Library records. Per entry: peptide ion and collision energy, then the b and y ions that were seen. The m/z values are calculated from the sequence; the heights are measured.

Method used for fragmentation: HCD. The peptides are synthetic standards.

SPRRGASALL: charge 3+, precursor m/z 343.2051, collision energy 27
1. 132.102 = 41 = y1
2. 185.092 = 1 = b2
3. 245.186 = 2 = y2
4. 249.151 = 1 = b4^2
5. 277.662 = 1 = b5^2
6. 313.180 = 2 = b6^2
7. 341.193 = 1 = b3
8. 356.696 = 26 = b7^2
9. 392.215 = 100 = b8^2
10. 448.757 = 41 = b9^2
11. 497.294 = 1 = b4
12. 712.385 = 2 = b7
13. 783.422 = 9 = b8

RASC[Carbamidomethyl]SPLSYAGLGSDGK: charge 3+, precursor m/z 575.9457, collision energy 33
1. 147.113 = 12 = y1
2. 158.092 = 1 = b3^2
3. 204.134 = 24 = y2
4. 281.624 = 6 = b5^2
5. 288.653 = 2 = y6^2
6. 319.161 = 13 = y3
7. 330.150 = 12 = b6^2
8. 386.692 = 5 = b7^2
9. 406.193 = 14 = y4
10. 430.208 = 17 = b8^2
11. 463.215 = 53 = y5
12. 475.208 = 7 = b4
13. 511.740 = 2 = b9^2
14. 547.258 = 3 = b10^2
15. 562.240 = 100 = b5
16. 576.299 = 57 = y6
17. 582.798 = 1 = y12^2
18. 633.320 = 97 = y7
19. 704.357 = 56 = y8
20. 772.377 = 33 = b7
21. 859.409 = 35 = b8
22. 867.421 = 23 = y9
23. 954.453 = 32 = y10
24. 1022.472 = 12 = b9
25. 1067.537 = 3 = y11
26. 1150.531 = 11 = b11
27. 1164.589 = 1 = y12

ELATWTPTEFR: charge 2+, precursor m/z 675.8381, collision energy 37
1. 175.119 = 21 = y1
2. 243.134 = 39 = b2
3. 314.171 = 9 = b3
4. 322.187 = 47 = y2
5. 325.169 = 5 = y5^2
6. 375.693 = 1 = y6^2
7. 415.219 = 3 = b4
8. 451.230 = 6 = y3
9. 552.278 = 7 = y4
10. 649.330 = 100 = y5
11. 750.378 = 54 = y6
12. 936.457 = 39 = y7
13. 1037.505 = 28 = y8
14. 1108.542 = 24 = y9

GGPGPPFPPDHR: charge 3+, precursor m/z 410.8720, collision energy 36
1. 115.050 = 3 = b2
2. 175.119 = 22 = y1
3. 212.103 = 5 = b3
4. 262.632 = 6 = y4^2
5. 269.124 = 11 = b4
6. 311.159 = 14 = y5^2
7. 312.178 = 100 = y2
8. 366.177 = 11 = b5
9. 427.205 = 4 = y3
10. 463.230 = 4 = b6
11. 524.258 = 30 = y4
12. 610.298 = 2 = b7
13. 621.310 = 25 = y5
14. 768.379 = 3 = y6
15. 865.432 = 9 = y7

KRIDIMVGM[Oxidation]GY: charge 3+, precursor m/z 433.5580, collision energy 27
1. 182.081 = 100 = y1
2. 239.103 = 50 = y2
3. 257.161 = 10 = b4^2
4. 285.203 = 1 = b2
5. 313.703 = 3 = b5^2
6. 379.223 = 9 = b6^2
7. 386.138 = 3 = y3
8. 428.757 = 7 = b7^2
9. 457.268 = 58 = b8^2
10. 513.314 = 19 = b4
11. 530.786 = 13 = b9^2
12. 542.228 = 1 = y5
13. 559.296 = 19 = b10^2
14. 626.398 = 9 = b5
15. 757.439 = 16 = b6
16. 856.507 = 11 = b7
17. 913.529 = 21 = b8

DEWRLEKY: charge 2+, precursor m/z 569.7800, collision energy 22
1. 182.081 = 63 = y1
2. 245.077 = 43 = b2
3. 310.176 = 57 = y2
4. 415.196 = 2 = b6^2
5. 431.156 = 2 = b3
6. 439.219 = 7 = y3
7. 447.745 = 89 = y6^2
8. 479.243 = 70 = b7^2
9. 512.267 = 100 = y7^2
10. 587.257 = 11 = b4
11. 700.341 = 12 = b5
12. 708.404 = 5 = y5
13. 829.384 = 92 = b6
14. 894.483 = 11 = y6
15. 957.479 = 32 = b7

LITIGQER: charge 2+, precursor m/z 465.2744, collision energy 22
1. 175.119 = 1 = y1
2. 227.175 = 33 = b2
3. 301.666 = 1 = y5^2
4. 304.162 = 1 = y2
5. 328.223 = 9 = b3
6. 352.190 = 11 = y6^2
7. 408.732 = 2 = y7^2
8. 432.220 = 2 = y3
9. 441.307 = 1 = b4
10. 489.242 = 27 = y4
11. 498.329 = 1 = b5
12. 602.326 = 14 = y5
13. 703.373 = 100 = y6
14. 816.457 = 4 = y7

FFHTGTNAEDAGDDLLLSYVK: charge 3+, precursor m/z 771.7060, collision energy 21
1. 147.113 = 30 = y1
2. 246.181 = 21 = y2
3. 409.245 = 33 = y3
4. 432.203 = 5 = b3
5. 438.704 = 17 = b8^2
6. 496.277 = 85 = y4
7. 503.225 = 32 = b9^2
8. 560.738 = 93 = b10^2
9. 590.272 = 6 = b5
10. 596.257 = 60 = b11^2
11. 609.361 = 80 = y5
12. 624.768 = 17 = b12^2
13. 654.838 = 14 = y12^2
14. 682.281 = 30 = b13^2
15. 719.359 = 7 = y13^2
16. 722.445 = 85 = y6
17. 739.795 = 47 = b14^2
18. 754.878 = 4 = y14^2
19. 796.337 = 43 = b15^2
20. 805.363 = 12 = b7
21. 835.529 = 23 = y7
22. 852.879 = 34 = b16^2
23. 876.400 = 25 = b8
24. 909.421 = 16 = b17^2
25. 950.556 = 39 = y8
26. 952.937 = 11 = b18^2
27. 1005.442 = 28 = b9
28. 1065.583 = 39 = y9
29. 1084.003 = 8 = b20^2
30. 1120.469 = 27 = b10
31. 1122.604 = 100 = y10
32. 1191.506 = 11 = b11
33. 1193.641 = 20 = y11
34. 1308.668 = 29 = y12

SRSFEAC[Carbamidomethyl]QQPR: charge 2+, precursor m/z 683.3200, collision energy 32
1. 175.119 = 18 = y1
2. 244.140 = 32 = b2
3. 272.172 = 59 = y2
4. 331.172 = 12 = b3
5. 339.664 = 3 = b6^2
6. 400.230 = 20 = y3
7. 419.679 = 8 = b7^2
8. 478.241 = 6 = b4
9. 483.709 = 8 = b8^2
10. 528.289 = 16 = y4
11. 547.738 = 7 = b9^2
12. 607.283 = 56 = b5
13. 639.804 = 8 = y10^2
14. 678.321 = 28 = b6
15. 688.320 = 37 = y5
16. 759.357 = 100 = y6
17. 838.351 = 23 = b7
18. 888.399 = 49 = y7
19. 966.410 = 35 = b8
20. 1035.468 = 36 = y8
21. 1094.468 = 75 = b9
22. 1122.500 = 93 = y9
23. 1191.521 = 5 = b10

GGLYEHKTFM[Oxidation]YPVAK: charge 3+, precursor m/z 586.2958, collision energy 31
1. 147.113 = 89 = y1
2. 159.113 = 11 = y3^2
3. 218.150 = 48 = y2
4. 228.134 = 55 = b3
5. 391.198 = 16 = b4
6. 414.271 = 26 = y4
7. 550.794 = 20 = y9^2
8. 619.324 = 61 = y10^2
9. 683.845 = 36 = y11^2
10. 720.834 = 14 = b12^2
11. 724.370 = 20 = y6
12. 765.376 = 100 = y12^2
13. 972.486 = 19 = y8

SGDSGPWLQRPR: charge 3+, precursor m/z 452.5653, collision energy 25
1. 145.061 = 26 = b2
2. 175.119 = 1 = y1
3. 214.640 = 1 = y3^2
4. 260.088 = 17 = b3
5. 272.172 = 2 = y2
6. 278.669 = 1 = y4^2
7. 335.211 = 2 = y5^2
8. 347.120 = 3 = b4
9. 404.141 = 1 = b5
10. 428.251 = 1 = y6^2
11. 476.777 = 24 = y7^2
12. 505.288 = 48 = y8^2
13. 548.804 = 100 = y9^2
14. 556.331 = 1 = y4
15. 591.289 = 1 = b11^2
16. 606.318 = 95 = y10^2
17. 634.828 = 59 = y11^2
18. 669.415 = 1 = y5
19. 855.495 = 1 = y6

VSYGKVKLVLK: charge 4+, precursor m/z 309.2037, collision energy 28
1. 147.113 = 81 = y1
2. 260.197 = 61 = y2
3. 349.902 = 13 = y9^3
4. 359.265 = 23 = y3
5. 378.913 = 5 = y10^3
6. 414.307 = 9 = y7^2
7. 442.818 = 100 = y8^2
8. 472.349 = 24 = y4
9. 524.350 = 33 = y9^2
10. 535.287 = 5 = b5
11. 600.444 = 28 = y5
12. 699.513 = 49 = y6
13. 884.629 = 4 = y8